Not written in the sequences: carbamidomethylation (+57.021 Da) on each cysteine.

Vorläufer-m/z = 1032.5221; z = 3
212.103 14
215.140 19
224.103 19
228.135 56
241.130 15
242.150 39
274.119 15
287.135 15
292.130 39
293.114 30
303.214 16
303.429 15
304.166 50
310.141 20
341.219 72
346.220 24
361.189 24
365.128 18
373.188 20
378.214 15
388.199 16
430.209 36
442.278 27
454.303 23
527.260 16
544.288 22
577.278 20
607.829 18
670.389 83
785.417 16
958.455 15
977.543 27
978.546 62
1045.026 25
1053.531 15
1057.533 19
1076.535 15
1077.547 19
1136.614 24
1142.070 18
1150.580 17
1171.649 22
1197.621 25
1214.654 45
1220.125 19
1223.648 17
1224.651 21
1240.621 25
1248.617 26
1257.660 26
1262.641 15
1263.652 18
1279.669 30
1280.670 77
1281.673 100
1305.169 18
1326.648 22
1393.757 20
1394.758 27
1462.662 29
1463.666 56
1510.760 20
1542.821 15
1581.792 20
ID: TLNSALNDMAAEAVLAAIFHQEN[+0.9840]GPLVER
ID confidence: fairly confident, 90%
Elemental formula: C134H215N37O45S; Calculated monoisotopic mass: 3094.5393 Da; Precursor mass error: +1.7 ppm; Explained intensity: 15%; Bonds covered: 8 of 28; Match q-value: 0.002; Protein's organism: Candidatus Nitrospira; Precursor neutral mass: 3094.544 Da; Residues the ladder does not order: T1-L2, N3-A5, N7-A16, A17-I18, F19-E22, G24-V27, E28-R29
Fragment annotation:
212.103 14 (unassigned)
215.140 19 (b2)
224.103 19 (unassigned)
228.135 56 (unassigned)
241.130 15 (unassigned)
242.150 39 (unassigned)
274.119 15 (unassigned)
287.135 15 (y2-NH3)
292.130 39 (unassigned)
293.114 30 (unassigned)
303.214 16 (unassigned)
303.429 15 (unassigned)
304.166 50 (y2)
310.141 20 (unassigned)
341.219 72 (unassigned)
346.220 24 (unassigned)
361.189 24 (unassigned)
365.128 18 (unassigned)
373.188 20 (unassigned)
378.214 15 (unassigned)
388.199 16 (unassigned)
430.209 36 (unassigned)
442.278 27 (unassigned)
454.303 23 (unassigned)
527.260 16 (unassigned)
544.288 22 (unassigned)
577.278 20 (unassigned)
607.829 18 (unassigned)
670.389 83 (y6)
785.417 16 (y7)
958.455 15 (unassigned)
977.543 27 (unassigned)
978.546 62 (unassigned)
1045.026 25 (unassigned)
1053.531 15 (unassigned)
1057.533 19 (unassigned)
1076.535 15 (unassigned)
1077.547 19 (unassigned)
1136.614 24 (unassigned)
1142.070 18 (unassigned)
1150.580 17 (unassigned)
1171.649 22 (unassigned)
1197.621 25 (unassigned)
1214.654 45 (unassigned)
1220.125 19 (unassigned)
1223.648 17 (unassigned)
1224.651 21 (unassigned)
1240.621 25 (unassigned)
1248.617 26 (y23++)
1257.660 26 (unassigned)
1262.641 15 (unassigned)
1263.652 18 (unassigned)
1279.669 30 (unassigned)
1280.670 77 (unassigned)
1281.673 100 (unassigned)
1305.169 18 (y24++)
1326.648 22 (y11)
1393.757 20 (unassigned)
1394.758 27 (unassigned)
1462.662 29 (unassigned)
1463.666 56 (unassigned)
1510.760 20 (y13)
1542.821 15 (unassigned)
1581.792 20 (unassigned)

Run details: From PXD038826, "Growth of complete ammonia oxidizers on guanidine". The specimen is from Candidatus Nitrospira inopinata. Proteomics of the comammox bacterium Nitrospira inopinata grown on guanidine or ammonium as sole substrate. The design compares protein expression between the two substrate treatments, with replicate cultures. Peptides were generated by digestion with trypsin. The instrument in this experiment was Q Exactive HF; ions were fragmented by HCD.